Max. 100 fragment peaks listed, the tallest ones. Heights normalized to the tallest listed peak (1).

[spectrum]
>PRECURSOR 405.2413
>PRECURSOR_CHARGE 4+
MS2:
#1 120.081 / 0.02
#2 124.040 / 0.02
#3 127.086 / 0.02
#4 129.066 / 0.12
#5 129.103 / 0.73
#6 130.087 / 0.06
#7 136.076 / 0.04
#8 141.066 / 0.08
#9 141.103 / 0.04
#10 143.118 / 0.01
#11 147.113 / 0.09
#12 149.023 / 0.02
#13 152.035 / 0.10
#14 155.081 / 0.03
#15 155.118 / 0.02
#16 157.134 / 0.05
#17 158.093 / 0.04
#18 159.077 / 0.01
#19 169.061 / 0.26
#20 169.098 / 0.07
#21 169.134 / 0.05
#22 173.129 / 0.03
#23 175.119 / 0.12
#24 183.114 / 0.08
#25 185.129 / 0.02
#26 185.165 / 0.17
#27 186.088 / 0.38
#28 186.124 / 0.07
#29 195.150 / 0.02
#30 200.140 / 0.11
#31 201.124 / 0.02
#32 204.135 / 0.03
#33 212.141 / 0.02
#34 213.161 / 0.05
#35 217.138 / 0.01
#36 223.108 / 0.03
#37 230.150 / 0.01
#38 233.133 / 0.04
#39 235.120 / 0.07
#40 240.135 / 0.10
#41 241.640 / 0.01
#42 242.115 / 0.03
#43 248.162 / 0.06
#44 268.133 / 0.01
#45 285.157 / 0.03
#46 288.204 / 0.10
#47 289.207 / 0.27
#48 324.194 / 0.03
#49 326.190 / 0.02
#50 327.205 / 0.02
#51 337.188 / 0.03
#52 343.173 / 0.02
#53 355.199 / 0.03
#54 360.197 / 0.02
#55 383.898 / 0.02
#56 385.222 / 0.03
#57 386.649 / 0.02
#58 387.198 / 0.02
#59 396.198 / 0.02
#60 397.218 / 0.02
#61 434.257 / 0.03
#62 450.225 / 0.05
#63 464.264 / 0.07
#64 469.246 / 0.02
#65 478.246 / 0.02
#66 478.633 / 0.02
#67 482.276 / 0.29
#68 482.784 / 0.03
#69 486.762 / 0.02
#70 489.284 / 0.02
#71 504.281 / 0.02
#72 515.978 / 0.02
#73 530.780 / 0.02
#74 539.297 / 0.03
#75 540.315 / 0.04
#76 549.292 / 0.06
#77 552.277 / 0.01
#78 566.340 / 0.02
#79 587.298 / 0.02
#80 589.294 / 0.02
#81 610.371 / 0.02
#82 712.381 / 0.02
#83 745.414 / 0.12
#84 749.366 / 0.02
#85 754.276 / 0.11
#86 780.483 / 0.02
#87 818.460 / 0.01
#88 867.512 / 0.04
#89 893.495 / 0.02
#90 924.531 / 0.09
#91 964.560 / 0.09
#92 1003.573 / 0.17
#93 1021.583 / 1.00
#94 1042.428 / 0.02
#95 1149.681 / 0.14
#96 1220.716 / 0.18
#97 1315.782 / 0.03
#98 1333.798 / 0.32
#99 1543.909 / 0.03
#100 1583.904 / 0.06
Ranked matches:
* GQVLAKPGSIK[Carbamidomethyl]PHTK	45%
* GQVLAK[Carbamidomethyl]PGSIKPHTK	10%
Ion assignments under the best match:
m/z 147.113: y1 +K
m/z 248.162: y2 +T
m/z 385.222: y3 +H
m/z 482.276: y4 +P
m/z 241.640: y4++
m/z 780.483: y6 +IK[Carbamidomethyl]
m/z 867.512: y7 +S
m/z 434.257: y7++
m/z 924.531: y8 +G
m/z 1021.583: y9 +P
m/z 1149.681: y10 +K
m/z 383.898: y10+++
m/z 1220.716: y11 +A
m/z 1333.798: y12 +L
m/z 186.088: b2 +GQ
m/z 285.157: b3 +V
m/z 129.103: y1-H2O
m/z 130.087: y1-NH3
m/z 230.150: y2-H2O
m/z 464.264: y4-H2O
m/z 1003.573: y9-H2O
m/z 566.340: y10-H2O++
m/z 1315.782: y12-H2O
m/z 1543.909: y14-NH3
m/z 169.061: b2-NH3
m/z 268.133: b3-NH3
m/z 158.093: a2
m/z 127.086: PG-CO internal
m/z 155.081: PG internal
m/z 157.134: LA-CO internal
m/z 173.129: SI-CO internal
m/z 183.114: SI-H2O internal
m/z 185.129: LA internal
m/z 185.165: VL-CO internal
m/z 200.140: AK internal
m/z 201.124: SI internal
m/z 213.161: VL internal
m/z 235.120: PH internal
m/z 242.115: PGS internal
m/z 355.199: PGSI internal
m/z 540.315: PGSIK[Carbamidomethyl] internal

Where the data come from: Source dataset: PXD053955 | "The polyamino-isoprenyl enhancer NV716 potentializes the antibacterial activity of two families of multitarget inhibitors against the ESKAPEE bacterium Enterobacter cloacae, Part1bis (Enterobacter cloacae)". The specimen is from Enterobacter cloacae. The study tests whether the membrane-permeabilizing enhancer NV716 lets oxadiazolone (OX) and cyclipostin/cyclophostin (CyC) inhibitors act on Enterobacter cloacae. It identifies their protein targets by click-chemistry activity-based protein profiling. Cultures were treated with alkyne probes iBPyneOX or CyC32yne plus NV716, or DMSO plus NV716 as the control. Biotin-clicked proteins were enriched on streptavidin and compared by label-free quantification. Proteins were digested with trypsin. For these measurements the instrument was Q Exactive Plus. These are deconvoluted peaks, so an ion of higher charge, the precursor included, can appear at its 1+ m/z.